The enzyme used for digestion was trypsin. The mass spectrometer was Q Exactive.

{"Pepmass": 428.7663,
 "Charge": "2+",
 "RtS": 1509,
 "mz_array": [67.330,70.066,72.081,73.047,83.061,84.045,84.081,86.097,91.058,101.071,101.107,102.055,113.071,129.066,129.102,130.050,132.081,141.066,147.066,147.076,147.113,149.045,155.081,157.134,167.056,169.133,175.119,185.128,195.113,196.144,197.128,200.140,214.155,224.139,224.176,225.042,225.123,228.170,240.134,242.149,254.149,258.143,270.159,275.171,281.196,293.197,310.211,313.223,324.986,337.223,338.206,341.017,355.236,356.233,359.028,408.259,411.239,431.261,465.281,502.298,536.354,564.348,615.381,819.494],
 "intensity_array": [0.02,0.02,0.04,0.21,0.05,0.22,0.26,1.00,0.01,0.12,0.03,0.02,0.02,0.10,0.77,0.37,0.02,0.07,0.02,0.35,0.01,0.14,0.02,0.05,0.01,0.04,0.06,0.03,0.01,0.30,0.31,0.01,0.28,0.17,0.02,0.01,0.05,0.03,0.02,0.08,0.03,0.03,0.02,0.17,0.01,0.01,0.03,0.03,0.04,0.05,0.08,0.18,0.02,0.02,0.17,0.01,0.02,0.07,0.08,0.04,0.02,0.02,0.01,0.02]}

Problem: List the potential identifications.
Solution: QLLAGVKQ (confidence 0.99)

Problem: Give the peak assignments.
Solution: 72.081 -> imm V, 84.045 -> imm Q-NH3, 84.081 -> imm K-NH3, 86.097 -> imm L/I, 101.071 -> a1, 101.107 -> imm K, 129.066 -> y1-H2O, 130.050 -> y1-NH3, 147.076 -> y1, 157.134 -> LA-CO internal, 185.128 -> LA internal, 214.155 -> a2, 224.139 -> b2-H2O, 225.123 -> b2-NH3, 228.170 -> VK internal, 242.149 -> b2, 258.143 -> y2-NH3, 275.171 -> y2, 337.223 -> b3-H2O, 338.206 -> b3-NH3, 355.236 -> b3, 408.259 -> b4-H2O, 431.261 -> y4, 465.281 -> b5-H2O, 502.298 -> y5, 564.348 -> b6-H2O, 615.381 -> y6

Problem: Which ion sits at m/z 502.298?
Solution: The signal at m/z 502.298 is annotated y5: the last 5 residues (AGVKQ), charge 1+.

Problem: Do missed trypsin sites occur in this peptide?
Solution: Count: 1. Location: after K7.

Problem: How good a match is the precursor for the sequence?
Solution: The theoretical value, m/z 428.7662, yields a relative error of +0.3 ppm.

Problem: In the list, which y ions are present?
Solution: y1, y2, y4, y5 and y6.